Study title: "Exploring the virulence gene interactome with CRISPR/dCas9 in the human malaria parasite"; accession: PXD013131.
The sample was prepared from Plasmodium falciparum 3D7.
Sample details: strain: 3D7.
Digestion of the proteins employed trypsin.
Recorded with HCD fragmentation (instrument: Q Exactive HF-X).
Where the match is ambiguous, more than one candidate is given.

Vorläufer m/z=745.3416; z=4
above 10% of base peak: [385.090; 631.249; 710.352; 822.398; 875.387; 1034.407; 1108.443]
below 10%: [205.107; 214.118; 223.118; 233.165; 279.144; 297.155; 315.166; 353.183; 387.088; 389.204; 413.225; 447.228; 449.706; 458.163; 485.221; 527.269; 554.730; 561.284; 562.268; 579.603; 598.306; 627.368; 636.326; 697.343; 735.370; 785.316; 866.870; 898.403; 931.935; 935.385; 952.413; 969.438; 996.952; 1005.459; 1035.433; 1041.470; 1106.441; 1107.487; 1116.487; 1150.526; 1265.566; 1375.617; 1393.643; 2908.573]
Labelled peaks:
b2 214.12
y3 413.23
internal NNND 458.16
y4 527.27
y5 598.31
y6 735.37
b7 785.32
y7 822.40
y15-17^2 866.87
y15^2 875.39
b8 898.40
y16^2 931.94
b9-17 952.41
b9 969.44
y17-17^2 996.95
y17^2 1005.46
y10 1150.53
y11 1265.57
y12-18 1375.62
Interpretation: NVNNNDNLAFLNNQQDDNVSHANHTR, 99%
Modifications: none
Calculated mass: 2977.3411 Da
Precursor error: -1.3 ppm
Share of listed intensity explained: 29%
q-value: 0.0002
Protein's organism: Plasmodium falciparum
Order not shown by the fragments: N1-V2, N3-N7, N12-Q15, D17-V19, H24-R26